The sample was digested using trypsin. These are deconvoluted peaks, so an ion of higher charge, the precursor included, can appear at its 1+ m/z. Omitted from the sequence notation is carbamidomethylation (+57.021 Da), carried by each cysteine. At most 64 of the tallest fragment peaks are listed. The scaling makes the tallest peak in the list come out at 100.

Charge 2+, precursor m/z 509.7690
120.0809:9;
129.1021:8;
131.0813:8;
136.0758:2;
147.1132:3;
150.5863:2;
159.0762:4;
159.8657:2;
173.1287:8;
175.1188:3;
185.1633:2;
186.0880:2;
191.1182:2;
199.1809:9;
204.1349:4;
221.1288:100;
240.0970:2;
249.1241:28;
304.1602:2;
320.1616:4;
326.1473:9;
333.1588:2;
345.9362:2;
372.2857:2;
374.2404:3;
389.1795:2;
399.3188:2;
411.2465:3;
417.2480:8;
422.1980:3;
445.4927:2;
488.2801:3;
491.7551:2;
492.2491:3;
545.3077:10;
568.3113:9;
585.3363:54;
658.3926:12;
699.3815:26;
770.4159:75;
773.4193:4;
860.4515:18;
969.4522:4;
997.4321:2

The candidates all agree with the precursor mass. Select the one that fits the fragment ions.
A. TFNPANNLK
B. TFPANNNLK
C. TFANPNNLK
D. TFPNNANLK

Result: C, TFANPNNLK. Ion matches (b and y): 5 for A, 5 for B, 8 for C and 4 for D.

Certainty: 0.99
Ion assignments:
immonium F: 120.08
y1-H2O: 129.10
y1: 147.11
AN internal: 186.09
a2: 221.13
b2: 249.12
b3: 320.16
NPN internal: 326.15
FAN internal: 333.16
y3: 374.24
y4: 488.28
y5-NH3: 568.31
y5: 585.34
y6: 699.38
y7: 770.42